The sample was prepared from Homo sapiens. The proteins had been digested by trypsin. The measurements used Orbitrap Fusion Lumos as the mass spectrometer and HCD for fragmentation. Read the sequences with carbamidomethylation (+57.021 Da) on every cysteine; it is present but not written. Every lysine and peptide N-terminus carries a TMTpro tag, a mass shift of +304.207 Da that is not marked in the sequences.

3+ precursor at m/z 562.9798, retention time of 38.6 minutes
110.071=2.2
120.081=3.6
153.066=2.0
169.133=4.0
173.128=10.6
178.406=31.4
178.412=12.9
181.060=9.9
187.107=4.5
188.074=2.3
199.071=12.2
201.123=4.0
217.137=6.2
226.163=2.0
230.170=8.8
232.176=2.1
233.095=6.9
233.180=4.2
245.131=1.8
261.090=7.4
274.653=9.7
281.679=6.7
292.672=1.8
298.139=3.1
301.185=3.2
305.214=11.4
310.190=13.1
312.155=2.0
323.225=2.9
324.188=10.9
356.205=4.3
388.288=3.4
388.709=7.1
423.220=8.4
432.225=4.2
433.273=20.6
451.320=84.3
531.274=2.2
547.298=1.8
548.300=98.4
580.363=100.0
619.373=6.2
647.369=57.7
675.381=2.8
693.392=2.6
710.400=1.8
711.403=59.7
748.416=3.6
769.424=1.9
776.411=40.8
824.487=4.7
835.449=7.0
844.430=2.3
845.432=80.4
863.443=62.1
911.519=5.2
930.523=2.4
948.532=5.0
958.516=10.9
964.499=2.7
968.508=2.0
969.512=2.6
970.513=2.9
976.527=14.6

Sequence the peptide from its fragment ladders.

Charge 3+ and m/z 562.9798 put the neutral mass of the precursor at 1685.918 Da.

y fragments, read from the C-terminus, starting with one water and one proton (19.018):
y1 451.320: +432.302 = K(+304.21)
y2 580.363: +129.043 = E
y3 711.403: +131.040 = M
y4 824.487: +113.084 = L/I
y5 911.519: +87.032 = S
Step from the last y ion to MH+: 775.41 = a gap of unknown composition

For the b series, read from the N-terminus and start from a proton (1.007):
b1 433.273: +432.266 = Q with the terminal +304.21
b2 548.300: +115.027 = D
b3 647.369: +99.069 = V
b4 776.411: +129.042 = E
b5 863.443: +87.032 = S
b6 976.527: +113.084 = L/I
Spacing between the final b ion and MH+ minus water: 692.39 = a gap of unknown composition

The matched sequence, QDVESLMEK, has a theoretical mass of 1685.916 Da. Caveat: nothing in these steps tells L from I.

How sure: confident, 99%
Identified fragments:
ion	m/z
y_2	580.363
b_2	548.300
y_1	451.320
b_5-H2O	845.432
b_5	863.443
y_3	711.403
b_3	647.369
b_4	776.411
b_1	433.273
b_6	976.527
whole tag	305.214
b_6-H2O	958.516
int(SL-CO)	173.128
int(ME)	261.090
a_5	835.449
int(ME-CO)	233.095
y_2-H2O²⁺	281.679
a_3	619.373
int(LM-CO)	217.137
y_5	911.519
a_6	948.532
y_4	824.487
y_3²⁺	356.205
int(SL)	201.123
a_4	748.416
y_3-H2O	693.392
b_2-NH3	531.274
y_1²⁺	226.163
int(LM)	245.131